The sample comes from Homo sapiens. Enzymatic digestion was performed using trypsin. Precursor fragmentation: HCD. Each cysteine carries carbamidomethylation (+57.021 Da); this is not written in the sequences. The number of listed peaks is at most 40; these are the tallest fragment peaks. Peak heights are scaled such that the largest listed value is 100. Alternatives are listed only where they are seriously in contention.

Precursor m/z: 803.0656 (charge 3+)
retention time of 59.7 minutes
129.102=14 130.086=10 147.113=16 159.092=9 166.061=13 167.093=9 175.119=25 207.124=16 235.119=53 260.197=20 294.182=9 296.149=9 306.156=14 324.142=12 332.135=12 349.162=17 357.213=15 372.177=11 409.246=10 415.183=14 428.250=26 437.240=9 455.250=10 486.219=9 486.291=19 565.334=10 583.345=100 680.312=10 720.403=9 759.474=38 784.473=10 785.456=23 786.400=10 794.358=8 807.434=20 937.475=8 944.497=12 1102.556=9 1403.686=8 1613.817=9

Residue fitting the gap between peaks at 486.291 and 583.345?
It works out to 97.054, which fits proline (P) (residue mass 97.053).

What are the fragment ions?
129.10: y1-H2O | 130.09: y1-NH3 | 147.11: y1 | 159.09: Imm-W | 207.12: PH-CO internal | 235.12: PH internal | 260.20: y2 | 349.16: b3 | 437.24: PPEI internal | 486.29: y4 | 565.33: y5-H2O | 583.35: y5 | 680.31: PHWTSA internal | 720.40: y6 | 794.36: b7 | 807.43: y7 | 944.50: y8 | 1102.56: y10 | 1403.69: y13 | 1613.82: y15

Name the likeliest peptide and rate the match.
[Carbamyl]-APHWTSAPLTEASAHSHPPEIK
Chance of being right: 99%

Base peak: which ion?
m/z 583.345: y5, the last 5 residues (PPEIK), charge 1+.

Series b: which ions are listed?
b3 and b7.